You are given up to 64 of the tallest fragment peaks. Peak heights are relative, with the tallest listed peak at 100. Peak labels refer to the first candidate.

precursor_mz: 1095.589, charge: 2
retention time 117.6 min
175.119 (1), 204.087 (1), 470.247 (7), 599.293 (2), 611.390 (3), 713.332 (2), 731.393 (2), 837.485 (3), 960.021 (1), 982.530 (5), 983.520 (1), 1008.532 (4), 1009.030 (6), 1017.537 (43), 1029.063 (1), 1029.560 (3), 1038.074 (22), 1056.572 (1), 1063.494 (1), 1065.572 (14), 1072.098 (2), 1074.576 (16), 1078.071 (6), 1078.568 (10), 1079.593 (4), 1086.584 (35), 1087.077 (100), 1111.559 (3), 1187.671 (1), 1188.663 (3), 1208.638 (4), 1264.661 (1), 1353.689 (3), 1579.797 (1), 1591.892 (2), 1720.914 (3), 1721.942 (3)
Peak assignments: y1 +R = 175.119 | y4 +HSA = 470.247 | y5 +E = 599.293 | y6 +N = 713.332 | y8 +LR = 982.530 | y9 +E = 1111.559 | y11 +LE = 1353.689 | y13 +PE = 1579.797 | y17++ = 1038.074 | b5 = 611.390 | b7 +PE = 837.485 | b9 +LE = 1079.593 | b10 +E = 1208.638 | b13 +LRN = 1591.892 | b14 +E = 1720.914 | b17++ +HSA = 1008.532 | y17-H2O++ = 1029.063 | y17-NH3++ = 1029.560 | p-H2O++ = 1086.584 | p-NH3++ = 1087.077 | b17++ isotope = 1009.030
Rank 1: DILLRPELEELRNEHSAR, probability 0.99
Formula: C93H156N30O31
Calculated mass: 2189.1553 Da
Matched intensity: 67%
Source protein: NADH-cytochrome b5 reductase 3 (Cyb5r3, Q9DCN2)
Protein positions: 215-232

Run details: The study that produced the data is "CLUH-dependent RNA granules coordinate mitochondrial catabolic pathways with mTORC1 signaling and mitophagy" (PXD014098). This sample is of Mus musculus origin. Enzymatic digestion was performed using trypsin. Instrument: Q Exactive, HCD.